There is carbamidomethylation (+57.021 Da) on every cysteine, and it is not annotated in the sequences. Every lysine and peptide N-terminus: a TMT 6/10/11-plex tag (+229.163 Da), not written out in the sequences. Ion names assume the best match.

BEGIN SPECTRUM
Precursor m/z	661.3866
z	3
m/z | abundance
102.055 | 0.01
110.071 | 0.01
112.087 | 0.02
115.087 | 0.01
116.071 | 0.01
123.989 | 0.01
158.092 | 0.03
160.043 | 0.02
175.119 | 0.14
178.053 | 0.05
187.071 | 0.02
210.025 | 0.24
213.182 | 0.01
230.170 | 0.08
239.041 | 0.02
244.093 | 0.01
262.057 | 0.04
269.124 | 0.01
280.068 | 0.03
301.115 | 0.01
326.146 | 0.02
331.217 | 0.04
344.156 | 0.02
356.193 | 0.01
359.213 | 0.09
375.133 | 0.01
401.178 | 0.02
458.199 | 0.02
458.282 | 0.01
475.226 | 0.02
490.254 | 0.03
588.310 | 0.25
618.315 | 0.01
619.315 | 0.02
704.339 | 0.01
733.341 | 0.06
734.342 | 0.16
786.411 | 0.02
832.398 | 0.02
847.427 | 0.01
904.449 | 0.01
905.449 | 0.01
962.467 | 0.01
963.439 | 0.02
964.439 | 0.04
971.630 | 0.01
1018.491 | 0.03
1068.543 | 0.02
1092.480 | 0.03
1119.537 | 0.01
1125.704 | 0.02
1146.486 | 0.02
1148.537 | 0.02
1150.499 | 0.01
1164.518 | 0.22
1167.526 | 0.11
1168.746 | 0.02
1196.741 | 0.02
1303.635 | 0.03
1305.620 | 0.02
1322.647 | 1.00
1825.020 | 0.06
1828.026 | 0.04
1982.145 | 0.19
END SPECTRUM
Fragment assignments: {"175.119": "y1 +R", "618.315": "y6", "786.411": "y8 +PA", "1068.543": "y12", "359.213": "b1 +E", "458.282": "b2 +V", "971.630": "b5 +VKG", "1125.704": "b7 +PG", "1196.741": "b8 +A", "158.092": "y1-NH3", "356.193": "y3-NH3", "331.217": "a1", "1168.746": "a8", "1982.145": "p", "102.055": "imm E", "112.087": "imm R-NH3", "230.170": "cleaved tag"}
Matches:
- EVVKGPGAPAASSPTR | highly likely
Elemental formula: C81[13C]8H150N22[15N]2O26 | Calculated monoisotopic mass: 1981.1362 Da | Error: +0.9 ppm | Explained intensity: 20% | Cleavages seen: 8 of 15 | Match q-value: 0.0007 | Taxon: Homo sapiens | Neutral mass: 1981.138 Da | Order not shown by the fragments: V3-K4, P6-G7, P9-A10, A11-T15

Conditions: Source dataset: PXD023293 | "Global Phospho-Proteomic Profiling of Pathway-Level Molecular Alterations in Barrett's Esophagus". The biological source of the sample is Homo sapiens. The digestion used trypsin. Tandem mass spectra were obtained on Q Exactive HF-X. These are deconvoluted peaks, so an ion of higher charge, the precursor included, can appear at its 1+ m/z.